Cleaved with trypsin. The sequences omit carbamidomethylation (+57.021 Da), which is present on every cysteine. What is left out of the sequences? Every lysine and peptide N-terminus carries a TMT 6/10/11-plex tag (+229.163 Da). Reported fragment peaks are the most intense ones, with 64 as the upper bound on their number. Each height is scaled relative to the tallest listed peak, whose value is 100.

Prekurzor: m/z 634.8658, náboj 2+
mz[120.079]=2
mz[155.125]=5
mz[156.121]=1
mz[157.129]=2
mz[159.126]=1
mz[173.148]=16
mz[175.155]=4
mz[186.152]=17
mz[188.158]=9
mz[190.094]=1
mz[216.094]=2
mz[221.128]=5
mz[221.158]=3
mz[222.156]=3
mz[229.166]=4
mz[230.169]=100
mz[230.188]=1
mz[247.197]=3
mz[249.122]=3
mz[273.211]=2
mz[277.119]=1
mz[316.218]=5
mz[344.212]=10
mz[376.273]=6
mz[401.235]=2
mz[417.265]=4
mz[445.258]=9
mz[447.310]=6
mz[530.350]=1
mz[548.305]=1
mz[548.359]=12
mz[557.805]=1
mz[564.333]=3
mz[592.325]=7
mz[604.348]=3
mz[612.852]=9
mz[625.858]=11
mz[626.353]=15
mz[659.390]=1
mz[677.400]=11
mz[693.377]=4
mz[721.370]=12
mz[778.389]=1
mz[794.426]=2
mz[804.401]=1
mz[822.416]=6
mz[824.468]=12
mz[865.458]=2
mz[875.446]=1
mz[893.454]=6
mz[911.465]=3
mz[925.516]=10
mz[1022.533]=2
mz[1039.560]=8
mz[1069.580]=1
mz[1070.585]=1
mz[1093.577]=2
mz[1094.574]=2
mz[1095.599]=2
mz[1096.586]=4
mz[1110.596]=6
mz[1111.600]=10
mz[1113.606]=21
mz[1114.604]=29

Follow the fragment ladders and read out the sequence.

Neutral precursor mass: 1267.717 Da, from m/z 634.8658 at charge 2+.

y series, C-terminal end first, starting from the mass of water plus a proton (19.018):
y1 376.273: +357.255 = K(+229.16)
y2 447.310: +71.037 = A
y3 548.359: +101.049 = T
y4 677.400: +129.041 = E
y5 824.468: +147.068 = F
y6 925.516: +101.048 = T
Gap from the last y ion to MH+: 343.21 = N with the terminal +229.16

b ladder, starting at 1.007 for a proton, read from the N-terminus:
b1 344.212: +343.205 = N with the terminal +229.16
b2 445.258: +101.046 = T
b3 592.325: +147.067 = F
b4 721.370: +129.045 = E
b5 822.416: +101.046 = T
b6 893.454: +71.038 = A
MH+ less water exceeds the last b ion by 357.26, corresponding to K(+229.16)

The matched peptide reads NTFETAK and has a calculated mass of 1267.718 Da.

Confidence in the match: 99%
Assigned peaks:
y(1)	376.273
y(2)	447.310
y(3)	548.359
y(4)	677.400
y(5)	824.468
y(6)	925.516
b(1)	344.212
b(2)	445.258
b(3)	592.325
b(4)	721.370
b(5)	822.416
b(6)	893.454
y(3)-18	530.350
y(4)-18	659.390
b(5)-18	804.401
b(6)-18	875.446
a(1)	316.218
a(2)	417.265
a(3)	564.333
a(4)	693.377
a(5)	794.426
a(6)	865.458
precursor-18^2	625.858
precursor-17^2	626.353
imm F	120.079
whole tag	230.169